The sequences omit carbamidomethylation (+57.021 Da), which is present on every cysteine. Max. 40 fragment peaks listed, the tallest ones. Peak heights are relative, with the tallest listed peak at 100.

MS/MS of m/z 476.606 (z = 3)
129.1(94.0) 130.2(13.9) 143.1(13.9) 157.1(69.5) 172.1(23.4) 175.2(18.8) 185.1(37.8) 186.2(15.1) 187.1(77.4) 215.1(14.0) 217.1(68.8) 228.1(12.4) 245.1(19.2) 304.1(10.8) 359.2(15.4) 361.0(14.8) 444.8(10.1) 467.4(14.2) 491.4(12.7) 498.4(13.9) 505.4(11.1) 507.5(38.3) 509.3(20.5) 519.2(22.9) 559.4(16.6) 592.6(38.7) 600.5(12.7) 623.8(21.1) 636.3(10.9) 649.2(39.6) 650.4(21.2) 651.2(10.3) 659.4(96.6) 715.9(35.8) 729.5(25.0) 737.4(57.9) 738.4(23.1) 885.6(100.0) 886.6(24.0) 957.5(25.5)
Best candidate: MLAVKPTQTVSPR
Match probability: 99%
PTMs: none | Formula: C62H110N18O18S | Calculated mass: 1426.7966 Da | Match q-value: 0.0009 | Species: Methylorubrum extorquens | Observed mass: 1426.796 Da
Peak labels: y1-H2O 157.1; y1 175.2; a2 217.1; b2 245.1; y3 359.2; y9-H2O 2+ 498.4; y9 2+ 507.5; y5 559.4; y11 2+ 592.6; y12 2+ 649.2; y8 885.6; y8 M+1 886.6

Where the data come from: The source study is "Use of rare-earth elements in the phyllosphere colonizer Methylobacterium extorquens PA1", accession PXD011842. Species sampled: Methylorubrum extorquens PA1. Conditions of this sample: strain: PA1; material: bacterial cells. Proteolysis: trypsin. How were the spectra acquired? On Orbitrap Fusion, using HCD. Fragments were measured at unit resolution, so match them within 0.5 m/z.